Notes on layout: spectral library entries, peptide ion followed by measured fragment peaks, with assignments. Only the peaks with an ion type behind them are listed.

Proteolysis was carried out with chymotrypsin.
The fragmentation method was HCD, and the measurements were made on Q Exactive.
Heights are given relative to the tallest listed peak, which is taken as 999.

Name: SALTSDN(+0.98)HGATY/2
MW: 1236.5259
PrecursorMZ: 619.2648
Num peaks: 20
131.080 922 a2
136.074 195 imm(Y)
159.075 850 b2
182.079 354 y1
187.142 166 internal LT-CO
215.136 417 internal LT
253.091 108 internal N(+0.98)H
272.158 433 b3
283.127 167 y2
373.205 177 b4
381.151 95 internal N(+0.98)HGA
433.677 90 b9-H2O++
548.246 197 y5
663.272 148 y6
778.292 176 y7
847.318 180 y8-H2O
865.322 728 y8
948.361 175 y9-H2O
966.372 999 y9
1079.460 358 y10
Match confidence: confident